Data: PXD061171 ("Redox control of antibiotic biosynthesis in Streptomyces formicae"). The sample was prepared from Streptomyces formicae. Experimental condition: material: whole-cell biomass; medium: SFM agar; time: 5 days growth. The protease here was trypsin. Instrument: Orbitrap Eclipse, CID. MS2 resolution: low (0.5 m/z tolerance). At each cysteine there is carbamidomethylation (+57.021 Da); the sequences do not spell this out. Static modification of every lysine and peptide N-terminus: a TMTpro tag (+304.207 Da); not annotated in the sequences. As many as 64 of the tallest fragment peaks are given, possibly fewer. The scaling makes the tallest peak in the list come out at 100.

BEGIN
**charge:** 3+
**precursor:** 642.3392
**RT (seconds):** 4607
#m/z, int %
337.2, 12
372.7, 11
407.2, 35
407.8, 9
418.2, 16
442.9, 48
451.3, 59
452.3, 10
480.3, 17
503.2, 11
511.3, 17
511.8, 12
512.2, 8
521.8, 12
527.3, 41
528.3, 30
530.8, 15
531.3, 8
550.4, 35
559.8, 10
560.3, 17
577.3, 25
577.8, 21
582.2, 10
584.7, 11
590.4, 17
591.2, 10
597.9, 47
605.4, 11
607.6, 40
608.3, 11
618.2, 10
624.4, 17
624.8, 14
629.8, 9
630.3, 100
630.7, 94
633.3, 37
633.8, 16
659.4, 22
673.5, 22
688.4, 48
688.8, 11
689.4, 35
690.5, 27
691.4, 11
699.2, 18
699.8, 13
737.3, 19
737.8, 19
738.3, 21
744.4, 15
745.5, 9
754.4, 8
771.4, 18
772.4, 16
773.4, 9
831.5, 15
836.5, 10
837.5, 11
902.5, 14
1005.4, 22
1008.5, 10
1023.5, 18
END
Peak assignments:
| m/z | ion |
|---|---|
| 608.3 | y5 |
| 737.3 | y6 +E |
| 1023.5 | y9 +GTQ |
| 560.3 | b3 +IAA |
| 673.5 | b4 +L |
| 744.4 | b5 +A |
| 831.5 | b6 +S |
| 902.5 | b7 +A |
| 480.3 | b8++ +G |
| 530.8 | b9++ +T |
| 659.4 | b11++ +QE |
| 418.2 | y4 or b1 |
| 754.4 | y15++ or b12++ |
| 745.5 | b5 M+1 |
Best candidate: IAALASAGTQEW(+3.99)GADR 0.40